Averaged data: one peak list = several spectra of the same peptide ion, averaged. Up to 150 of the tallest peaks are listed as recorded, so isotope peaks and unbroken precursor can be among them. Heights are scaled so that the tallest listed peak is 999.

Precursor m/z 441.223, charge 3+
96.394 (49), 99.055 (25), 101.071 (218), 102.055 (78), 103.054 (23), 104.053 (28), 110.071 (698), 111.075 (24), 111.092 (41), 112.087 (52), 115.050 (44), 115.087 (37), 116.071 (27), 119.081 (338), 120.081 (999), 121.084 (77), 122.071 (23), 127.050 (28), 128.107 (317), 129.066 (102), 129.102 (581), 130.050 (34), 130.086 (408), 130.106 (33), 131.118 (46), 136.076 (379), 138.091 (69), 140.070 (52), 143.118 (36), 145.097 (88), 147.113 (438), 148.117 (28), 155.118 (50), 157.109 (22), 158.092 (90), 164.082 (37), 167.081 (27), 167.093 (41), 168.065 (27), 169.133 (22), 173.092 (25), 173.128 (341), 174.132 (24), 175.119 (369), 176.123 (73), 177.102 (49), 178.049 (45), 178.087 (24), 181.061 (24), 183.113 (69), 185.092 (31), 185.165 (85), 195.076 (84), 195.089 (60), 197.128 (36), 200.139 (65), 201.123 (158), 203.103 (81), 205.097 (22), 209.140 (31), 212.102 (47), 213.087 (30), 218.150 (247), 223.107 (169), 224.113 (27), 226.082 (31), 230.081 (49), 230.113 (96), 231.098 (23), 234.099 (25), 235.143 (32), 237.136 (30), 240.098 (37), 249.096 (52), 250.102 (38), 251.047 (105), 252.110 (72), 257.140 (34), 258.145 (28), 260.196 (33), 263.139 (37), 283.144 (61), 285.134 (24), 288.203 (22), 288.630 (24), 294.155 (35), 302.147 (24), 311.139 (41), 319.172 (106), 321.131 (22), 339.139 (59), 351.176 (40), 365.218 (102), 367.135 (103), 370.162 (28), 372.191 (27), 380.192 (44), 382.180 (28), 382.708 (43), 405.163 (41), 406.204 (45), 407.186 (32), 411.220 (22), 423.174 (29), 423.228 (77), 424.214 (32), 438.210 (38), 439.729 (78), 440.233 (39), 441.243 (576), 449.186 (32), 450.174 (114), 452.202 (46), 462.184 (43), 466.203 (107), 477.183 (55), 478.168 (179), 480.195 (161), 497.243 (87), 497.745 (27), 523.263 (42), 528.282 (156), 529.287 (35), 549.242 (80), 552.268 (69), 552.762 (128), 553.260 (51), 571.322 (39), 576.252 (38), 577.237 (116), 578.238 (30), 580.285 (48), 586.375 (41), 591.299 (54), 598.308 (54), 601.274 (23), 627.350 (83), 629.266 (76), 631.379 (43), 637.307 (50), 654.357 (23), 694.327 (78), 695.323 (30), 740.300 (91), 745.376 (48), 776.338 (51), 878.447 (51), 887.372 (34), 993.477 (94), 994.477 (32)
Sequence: VTQN(+0.98)GGHVYFAK - 99%
Formula: C60H88N16O18
Bond coverage: 10 of 11
Fragment matches: 101.071 imm. Q; 110.071 imm. H; 111.075 imm. H isotope; 115.050 int. GG; 120.081 imm. F; 121.084 imm. F isotope; 129.102 y1-H2O+; 130.086 y1-NH3+; 130.106 y1-H2O+ isotope; 136.076 imm. Y; 147.113 y1+; 148.117 y1+ isotope; 167.093 int. GH-CO; 173.128 a2+; 174.132 a2+ isotope; 183.113 y3++; 195.089 int. GH; 200.139 y2-H2O+; 201.123 b2+; 209.140 int. HV-CO; 212.102 int. TQ-H2O; 218.150 y2+; 230.081 int. N(+0.98)GG; 230.113 int. TQ; 235.143 int. VY-CO; 237.136 int. HV; 252.110 int. GGH; 263.139 int. VY; 283.144 int. YF-CO; 294.155 int. GHV; 311.139 int. YF; 351.176 int. GGHV; 365.218 y3+; 367.135 int. N(+0.98)GGH; 382.180 int. YFA; 382.708 y6++; 411.220 y7++; 497.243 y9++; 497.745 y9++ isotope; 528.282 y4+; 529.287 y4+ isotope; 552.762 b10++; 553.260 b10++ isotope; 627.350 y5+; 878.447 y8+; 993.477 y9+; 994.477 y9+ isotope

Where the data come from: Sampled organism(s): Escherichia coli. Fragmented by HCD.